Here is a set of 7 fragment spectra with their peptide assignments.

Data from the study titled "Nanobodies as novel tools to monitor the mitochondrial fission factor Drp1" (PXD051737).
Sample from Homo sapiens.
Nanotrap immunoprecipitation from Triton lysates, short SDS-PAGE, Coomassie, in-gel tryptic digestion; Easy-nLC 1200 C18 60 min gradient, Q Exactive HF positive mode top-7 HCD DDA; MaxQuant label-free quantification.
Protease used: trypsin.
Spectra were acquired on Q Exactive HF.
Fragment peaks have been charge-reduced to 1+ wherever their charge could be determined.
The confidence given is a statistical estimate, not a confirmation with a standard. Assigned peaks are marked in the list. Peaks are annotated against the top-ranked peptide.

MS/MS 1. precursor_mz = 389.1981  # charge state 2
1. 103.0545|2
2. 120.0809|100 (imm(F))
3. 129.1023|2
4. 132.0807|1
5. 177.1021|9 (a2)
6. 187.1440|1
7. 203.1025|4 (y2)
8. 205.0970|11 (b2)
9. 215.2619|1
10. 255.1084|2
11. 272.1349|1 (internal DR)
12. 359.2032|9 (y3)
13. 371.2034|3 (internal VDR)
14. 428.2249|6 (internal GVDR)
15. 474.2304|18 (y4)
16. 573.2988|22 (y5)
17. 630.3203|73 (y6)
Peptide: FGVDRPS (0.99)

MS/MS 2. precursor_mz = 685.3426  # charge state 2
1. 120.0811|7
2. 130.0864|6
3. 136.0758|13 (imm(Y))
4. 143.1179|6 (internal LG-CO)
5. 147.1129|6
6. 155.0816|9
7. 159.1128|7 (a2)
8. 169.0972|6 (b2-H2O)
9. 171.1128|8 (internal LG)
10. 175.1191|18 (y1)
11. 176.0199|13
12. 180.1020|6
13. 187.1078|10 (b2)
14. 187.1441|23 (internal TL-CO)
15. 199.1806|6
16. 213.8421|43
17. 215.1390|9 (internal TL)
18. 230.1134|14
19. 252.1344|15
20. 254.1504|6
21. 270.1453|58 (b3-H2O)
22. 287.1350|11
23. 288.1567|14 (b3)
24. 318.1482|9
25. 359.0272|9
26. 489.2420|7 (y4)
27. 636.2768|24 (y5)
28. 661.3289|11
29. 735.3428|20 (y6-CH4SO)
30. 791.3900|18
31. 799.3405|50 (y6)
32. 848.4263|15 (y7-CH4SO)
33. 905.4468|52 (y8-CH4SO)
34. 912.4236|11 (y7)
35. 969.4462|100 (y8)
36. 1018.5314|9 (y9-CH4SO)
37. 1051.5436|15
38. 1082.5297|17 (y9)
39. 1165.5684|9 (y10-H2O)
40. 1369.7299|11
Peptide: VSTLGLYM[Oxidation]EANR (0.99)

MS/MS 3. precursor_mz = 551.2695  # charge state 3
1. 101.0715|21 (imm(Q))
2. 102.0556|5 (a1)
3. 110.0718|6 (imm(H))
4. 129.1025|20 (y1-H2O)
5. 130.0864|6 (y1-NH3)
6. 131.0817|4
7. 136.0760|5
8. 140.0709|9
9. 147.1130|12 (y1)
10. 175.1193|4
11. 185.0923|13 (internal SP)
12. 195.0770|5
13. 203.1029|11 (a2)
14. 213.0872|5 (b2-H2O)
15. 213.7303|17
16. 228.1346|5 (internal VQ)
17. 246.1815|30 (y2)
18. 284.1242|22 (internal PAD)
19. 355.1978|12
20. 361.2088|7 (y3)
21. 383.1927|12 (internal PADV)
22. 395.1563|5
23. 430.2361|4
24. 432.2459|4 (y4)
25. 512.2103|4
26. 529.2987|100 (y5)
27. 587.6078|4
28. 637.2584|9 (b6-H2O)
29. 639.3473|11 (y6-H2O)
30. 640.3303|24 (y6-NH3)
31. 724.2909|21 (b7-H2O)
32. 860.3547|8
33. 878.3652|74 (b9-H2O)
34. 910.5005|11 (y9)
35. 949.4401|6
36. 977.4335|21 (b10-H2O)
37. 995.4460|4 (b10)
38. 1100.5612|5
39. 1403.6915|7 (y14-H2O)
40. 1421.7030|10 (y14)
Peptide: ETGTEHSPGVQPADVK (0.99)

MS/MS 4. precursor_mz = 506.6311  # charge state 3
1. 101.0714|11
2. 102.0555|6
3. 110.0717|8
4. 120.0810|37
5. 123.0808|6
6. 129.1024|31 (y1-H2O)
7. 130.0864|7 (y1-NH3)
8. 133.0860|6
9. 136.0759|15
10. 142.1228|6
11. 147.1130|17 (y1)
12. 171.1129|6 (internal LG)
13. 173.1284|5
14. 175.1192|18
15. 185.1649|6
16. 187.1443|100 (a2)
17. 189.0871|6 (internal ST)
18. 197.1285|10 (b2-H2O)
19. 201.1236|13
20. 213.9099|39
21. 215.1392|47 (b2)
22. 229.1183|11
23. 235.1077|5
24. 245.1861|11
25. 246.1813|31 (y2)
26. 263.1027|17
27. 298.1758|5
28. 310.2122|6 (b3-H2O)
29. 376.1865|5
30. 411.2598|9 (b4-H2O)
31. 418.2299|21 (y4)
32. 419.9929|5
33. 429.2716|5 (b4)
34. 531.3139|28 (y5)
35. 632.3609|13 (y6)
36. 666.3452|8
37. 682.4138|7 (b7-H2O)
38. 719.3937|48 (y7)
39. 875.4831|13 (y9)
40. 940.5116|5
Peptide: TILTLTGVSTLGDVK (0.99)

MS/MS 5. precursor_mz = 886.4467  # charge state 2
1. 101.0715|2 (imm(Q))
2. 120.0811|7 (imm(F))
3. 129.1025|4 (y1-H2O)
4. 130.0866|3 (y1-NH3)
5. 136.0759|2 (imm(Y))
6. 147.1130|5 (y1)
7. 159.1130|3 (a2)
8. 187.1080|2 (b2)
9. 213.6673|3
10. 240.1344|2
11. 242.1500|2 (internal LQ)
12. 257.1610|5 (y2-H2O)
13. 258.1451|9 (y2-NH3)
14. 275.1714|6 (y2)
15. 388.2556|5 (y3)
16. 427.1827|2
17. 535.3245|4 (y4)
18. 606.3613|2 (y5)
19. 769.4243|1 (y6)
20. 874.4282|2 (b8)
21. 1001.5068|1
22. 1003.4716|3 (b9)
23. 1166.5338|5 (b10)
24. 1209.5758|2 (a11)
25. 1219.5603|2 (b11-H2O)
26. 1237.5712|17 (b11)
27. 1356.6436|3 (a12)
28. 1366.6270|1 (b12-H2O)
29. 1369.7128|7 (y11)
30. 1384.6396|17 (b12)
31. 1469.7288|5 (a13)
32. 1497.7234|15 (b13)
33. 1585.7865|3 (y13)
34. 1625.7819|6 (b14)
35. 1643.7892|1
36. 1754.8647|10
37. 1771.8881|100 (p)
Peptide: SVTDSIRDEYAFLQK (0.99)

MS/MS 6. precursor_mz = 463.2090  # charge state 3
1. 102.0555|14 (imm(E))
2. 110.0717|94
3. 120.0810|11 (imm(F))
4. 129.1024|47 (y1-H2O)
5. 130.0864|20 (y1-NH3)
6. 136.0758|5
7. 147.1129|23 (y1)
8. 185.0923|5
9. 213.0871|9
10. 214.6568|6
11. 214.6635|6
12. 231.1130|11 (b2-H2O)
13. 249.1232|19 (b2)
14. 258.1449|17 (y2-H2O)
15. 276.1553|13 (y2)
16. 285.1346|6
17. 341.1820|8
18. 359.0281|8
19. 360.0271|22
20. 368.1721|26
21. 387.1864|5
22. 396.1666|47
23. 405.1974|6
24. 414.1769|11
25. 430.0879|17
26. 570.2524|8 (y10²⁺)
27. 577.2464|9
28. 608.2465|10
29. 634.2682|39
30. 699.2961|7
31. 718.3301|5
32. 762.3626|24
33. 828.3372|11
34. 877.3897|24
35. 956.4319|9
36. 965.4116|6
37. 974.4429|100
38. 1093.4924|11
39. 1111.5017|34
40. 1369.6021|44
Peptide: TFDAGEFTGWEK (0.90)

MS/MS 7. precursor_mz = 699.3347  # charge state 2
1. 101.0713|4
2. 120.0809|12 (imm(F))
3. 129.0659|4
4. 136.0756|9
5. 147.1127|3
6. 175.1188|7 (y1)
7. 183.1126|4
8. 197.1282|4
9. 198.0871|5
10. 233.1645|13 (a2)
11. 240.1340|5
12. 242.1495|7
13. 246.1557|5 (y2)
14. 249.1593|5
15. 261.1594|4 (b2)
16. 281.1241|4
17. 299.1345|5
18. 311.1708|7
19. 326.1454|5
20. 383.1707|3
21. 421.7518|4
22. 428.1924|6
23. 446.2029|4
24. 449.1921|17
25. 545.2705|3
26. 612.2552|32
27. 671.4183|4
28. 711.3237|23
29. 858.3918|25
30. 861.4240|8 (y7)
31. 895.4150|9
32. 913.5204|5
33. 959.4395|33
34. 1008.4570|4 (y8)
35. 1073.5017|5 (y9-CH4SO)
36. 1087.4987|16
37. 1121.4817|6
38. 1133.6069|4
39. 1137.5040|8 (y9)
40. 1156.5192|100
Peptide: FLEM[Oxidation]C[Carbamidomethyl]NDLLAR (0.90)